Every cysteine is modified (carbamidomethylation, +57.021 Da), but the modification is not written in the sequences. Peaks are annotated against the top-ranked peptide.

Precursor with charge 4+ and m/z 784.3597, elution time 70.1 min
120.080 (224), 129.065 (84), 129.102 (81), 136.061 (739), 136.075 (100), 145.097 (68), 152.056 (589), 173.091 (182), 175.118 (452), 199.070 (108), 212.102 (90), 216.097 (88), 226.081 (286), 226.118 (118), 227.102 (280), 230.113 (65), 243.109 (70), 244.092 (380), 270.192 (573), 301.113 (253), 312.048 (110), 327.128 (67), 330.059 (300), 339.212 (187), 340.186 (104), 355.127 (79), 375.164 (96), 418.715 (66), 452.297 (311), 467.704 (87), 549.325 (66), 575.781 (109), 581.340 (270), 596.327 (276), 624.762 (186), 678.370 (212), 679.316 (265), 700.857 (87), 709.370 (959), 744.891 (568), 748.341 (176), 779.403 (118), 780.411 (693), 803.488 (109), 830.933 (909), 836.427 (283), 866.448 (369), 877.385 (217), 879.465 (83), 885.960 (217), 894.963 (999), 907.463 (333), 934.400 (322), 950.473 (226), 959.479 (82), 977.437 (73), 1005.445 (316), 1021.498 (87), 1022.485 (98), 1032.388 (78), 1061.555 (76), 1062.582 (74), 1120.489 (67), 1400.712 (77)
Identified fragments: 120.080 [imm. F], 129.065 [internal GA], 145.097 [internal AT-CO], 173.091 [internal AT], 175.118 [y_1], 212.102 [internal GAT-H2O], 216.097 [internal NE-CO], 226.081 [internal NE-H2O], 227.102 [internal PE], 230.113 [internal GAT], 243.109 [internal GAN], 244.092 [internal NE], 270.192 [b_2], 301.113 [internal NEG], 339.212 [b_3-H3PO4], 340.186 [internal PEL], 452.297 [b_4-H3PO4], 467.704 [b_8-H3PO4²⁺], 549.325 [y_4], 581.340 [b_5-H3PO4], 596.327 [y_10²⁺], 624.762 [b_11-H3PO4²⁺], 678.370 [y_5], 679.316 [b_5], 700.857 [y_12-NH3²⁺], 709.370 [y_12²⁺], 744.891 [y_13²⁺], 748.341 [b_6-H3PO4], 780.411 [y_14²⁺], 830.933 [y_15²⁺], 866.448 [y_16²⁺], 877.385 [b_7-H3PO4], 885.960 [y_17-H2O²⁺], 894.963 [y_17²⁺], 934.400 [b_8-H3PO4], 950.473 [y_18-H2O²⁺], 959.479 [y_18²⁺], 1005.445 [b_9-H3PO4], 1032.388 [b_8], 1400.712 [y_12-NH3]
Call: RLS(ph)LES(ph)EGANEGATAAPELSALEEAFRR
Posterior probability: 0.99
Runners-up: none
Modifications: phosphorylation on S3 and phosphorylation on S6
Chemical formula: C125H206N38O52P2
Monoisotopic mass: 3133.4119 Da
Share of listed intensity explained: 74%
Bonds covered: 14 of 27
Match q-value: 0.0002
Organism: Mus musculus
Residues the ladder does not order: R1-L2, S3-E5, S6-G8, A9-N10, P17-E18, L19-E23, A25-R27

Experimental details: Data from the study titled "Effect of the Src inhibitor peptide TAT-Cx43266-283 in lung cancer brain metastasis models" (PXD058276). Organism: Mus musculus. Recorded for this sample: extract: phosphopeptides (titanium dioxide enrichment). Proteins were digested with trypsin. Run on Q Exactive.